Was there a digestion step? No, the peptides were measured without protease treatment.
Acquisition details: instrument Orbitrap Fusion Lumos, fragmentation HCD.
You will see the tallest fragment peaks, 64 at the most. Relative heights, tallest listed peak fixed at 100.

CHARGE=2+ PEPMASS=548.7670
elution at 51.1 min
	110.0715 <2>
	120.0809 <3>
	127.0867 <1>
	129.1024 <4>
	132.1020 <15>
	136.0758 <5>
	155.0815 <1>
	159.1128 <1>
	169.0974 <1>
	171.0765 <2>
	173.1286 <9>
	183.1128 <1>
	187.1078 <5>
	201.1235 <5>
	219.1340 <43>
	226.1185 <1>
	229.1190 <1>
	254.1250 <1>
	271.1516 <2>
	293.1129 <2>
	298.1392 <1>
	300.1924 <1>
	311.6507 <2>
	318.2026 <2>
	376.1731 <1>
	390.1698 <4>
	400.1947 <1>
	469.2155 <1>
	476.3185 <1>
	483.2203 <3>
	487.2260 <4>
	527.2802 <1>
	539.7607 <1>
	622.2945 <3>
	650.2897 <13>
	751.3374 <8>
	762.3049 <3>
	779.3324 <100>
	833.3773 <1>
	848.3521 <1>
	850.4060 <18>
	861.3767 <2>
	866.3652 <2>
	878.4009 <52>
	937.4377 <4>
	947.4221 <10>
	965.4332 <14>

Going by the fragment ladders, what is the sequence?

Neutral mass 1095.519 Da (precursor m/z 548.7670, 2+).

y ladder, starting at 19.018 for water plus a proton, read from the C-terminus:
y1 132.1020: +113.0842 = L/I
y2 219.1340: +87.0320 = S
y3 318.2026: +99.0686 = V
The whole peptide (MH+) lies 778.32 above the last y ion, matching an open gap

b ions in order from the N-terminus, measured from a proton (1.007):
b2 271.1516: +270.1443 = a gap, perhaps N + R
b3 400.1947: +129.0431 = E
b4 487.2260: +87.0313 = S
b5 650.2897: +163.0637 = Y
b6 779.3324: +129.0427 = E
b7 878.4009: +99.0685 = V
b8 965.4332: +87.0323 = S
How far from the last b ion to MH+ minus water? 113.08 = L/I

From these steps alone: [270.1443 Da]ESYEVSL. Leu and Ile weigh the same, so both are written L.

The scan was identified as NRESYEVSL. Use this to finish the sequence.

- NR: calculated 270.144, observed 270.1443
Whole peptide: calculated 1095.520 Da, measured 1095.519.

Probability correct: 99%
Labelled peaks:
- 779.3324: b6
- 878.4009: b7
- 219.1340: y2
- 850.4060: a7
- 132.1020: y1
- 965.4332: b8
- 650.2897: b5
- 947.4221: b8-H2O
- 751.3374: a6
- 201.1235: y2-H2O
- 136.0758: immonium Y
- 187.1078: internal VS
- 937.4377: a8
- 487.2260: b4
- 390.1698: b6++
- 762.3049: b6-NH3
- 483.2203: b8++
- 622.2945: a5
- 861.3767: b7-NH3
- 318.2026: y3
- 271.1516: b2
- 293.1129: internal YE
- 539.7607: precursor-H2O++
- 400.1947: b3
- 300.1924: y3-H2O
- 169.0974: internal VS-H2O
- 229.1190: internal EV
- 469.2155: b4-H2O
- 254.1250: b2-NH3
- 159.1128: internal VS-CO